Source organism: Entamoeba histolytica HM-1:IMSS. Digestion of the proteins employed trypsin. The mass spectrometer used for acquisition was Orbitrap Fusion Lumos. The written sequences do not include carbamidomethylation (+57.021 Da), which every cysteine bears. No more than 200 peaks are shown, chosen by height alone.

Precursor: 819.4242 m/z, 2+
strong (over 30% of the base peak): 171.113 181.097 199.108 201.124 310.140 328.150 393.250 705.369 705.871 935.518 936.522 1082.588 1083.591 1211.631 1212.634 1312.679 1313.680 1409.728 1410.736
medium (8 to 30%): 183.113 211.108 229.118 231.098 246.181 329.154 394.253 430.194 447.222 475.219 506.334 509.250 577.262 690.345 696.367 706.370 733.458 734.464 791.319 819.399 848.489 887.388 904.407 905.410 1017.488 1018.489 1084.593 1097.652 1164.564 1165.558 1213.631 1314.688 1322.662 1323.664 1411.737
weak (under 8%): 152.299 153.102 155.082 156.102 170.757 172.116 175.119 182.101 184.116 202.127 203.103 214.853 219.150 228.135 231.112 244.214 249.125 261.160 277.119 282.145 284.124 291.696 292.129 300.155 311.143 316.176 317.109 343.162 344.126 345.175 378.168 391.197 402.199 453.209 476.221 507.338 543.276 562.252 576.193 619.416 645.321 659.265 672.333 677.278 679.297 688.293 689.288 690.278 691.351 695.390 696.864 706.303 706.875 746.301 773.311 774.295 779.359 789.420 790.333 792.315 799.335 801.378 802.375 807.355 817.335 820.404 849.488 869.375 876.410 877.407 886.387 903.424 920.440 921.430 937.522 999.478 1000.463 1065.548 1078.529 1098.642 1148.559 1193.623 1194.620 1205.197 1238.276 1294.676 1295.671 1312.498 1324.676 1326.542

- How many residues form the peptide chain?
  A total of 14 residues.

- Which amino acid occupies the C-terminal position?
  Residue: lysine (K).

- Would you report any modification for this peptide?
  No modification to report.

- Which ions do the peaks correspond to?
  246.18 y2 +VK
393.25 y3 +F
506.33 y4 +I
619.42 y5 +L
733.46 y6 +N
848.49 y7 +D
935.52 y8 +S
1082.59 y9 +F
1211.63 y10 +E
1312.68 y11 +T
1409.73 y12 +P
705.37 y12^2+
229.12 b2 +EV
1193.62 y10-H2O
1294.68 y11-H2O
696.37 y12-H2O^2+
211.11 b2-H2O
201.12 a2
171.11 internal PT-CO
181.10 internal PT-H2O
199.11 internal PT
203.10 internal TE-CO
228.14 internal NL
231.10 internal TE
249.13 internal EF-CO
261.16 internal IF
277.12 internal EF
310.14 internal PTE-H2O
317.11 internal SDN
328.15 internal PTE
343.16 internal DNL
378.17 internal TEF
430.19 internal SDNL
475.22 internal PTEF
562.25 internal PTEFS
677.28 internal PTEFSD
172.12 internal PT-CO isotope
182.10 internal PT-H2O isotope
202.13 a2 isotope
311.14 internal PTE-H2O isotope
329.15 internal PTE isotope
394.25 y3 isotope
476.22 internal PTEF isotope
507.34 y4 isotope
696.86 y12-H2O^2+ isotope
705.87 y12^2+ isotope
706.37 y12^2+ 2nd isotope
706.88 y12^2+ 3rd isotope
734.46 y6 isotope
849.49 y7 isotope
936.52 y8 isotope
937.52 y8 2nd isotope
1083.59 y9 isotope
1084.59 y9 2nd isotope
1194.62 y10-H2O isotope
1212.63 y10 isotope
1213.63 y10 2nd isotope
1295.67 y11-H2O isotope
1313.68 y11 isotope
1314.69 y11 2nd isotope
1410.74 y12 isotope
1411.74 y12 2nd isotope

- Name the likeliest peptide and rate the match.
  EVPTEFSDNLIFVK
Posterior probability: 99%
Other possibilities: none